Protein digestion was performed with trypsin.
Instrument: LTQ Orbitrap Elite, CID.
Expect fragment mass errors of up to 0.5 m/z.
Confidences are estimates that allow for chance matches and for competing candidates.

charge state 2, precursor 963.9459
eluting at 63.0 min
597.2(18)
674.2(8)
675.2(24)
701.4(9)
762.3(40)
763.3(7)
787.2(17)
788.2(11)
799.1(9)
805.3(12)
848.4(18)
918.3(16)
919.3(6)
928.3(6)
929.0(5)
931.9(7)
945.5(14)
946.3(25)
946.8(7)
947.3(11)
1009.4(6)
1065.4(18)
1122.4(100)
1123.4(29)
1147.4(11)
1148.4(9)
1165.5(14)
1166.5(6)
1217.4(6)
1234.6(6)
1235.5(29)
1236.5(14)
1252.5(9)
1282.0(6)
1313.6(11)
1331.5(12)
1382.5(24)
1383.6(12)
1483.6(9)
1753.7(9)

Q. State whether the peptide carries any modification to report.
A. Yes, list oxidation on M9.

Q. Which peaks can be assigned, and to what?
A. 762.3 y8 | 918.3 y10 | 1065.4 y11 | 1122.4 y12 | 1235.5 y13 | 1382.5 y14 | 1483.6 y15 | 805.3 b7 | 1009.4 b9 | 1165.5 b11 | 1252.5 b12 | 1217.4 y13-18 | 674.2 b6-18 | 787.2 b7-18 | 1147.4 b11-18 | 1234.6 b12-18 | 675.2 y7 or b6-17 | 763.3 y8+i | 919.3 y10+i | 1123.4 y12+i | 1166.5 b11+i | 1236.5 y13+i | 1383.6 y14+i

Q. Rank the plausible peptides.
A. NTDLTFIGM(+15.99)GVSGGEEGAR
Chance of being right: 99%

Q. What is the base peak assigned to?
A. It is y12 at m/z 1122.4: the last 12 residues (GMGVSGGEEGAR), charge 1+.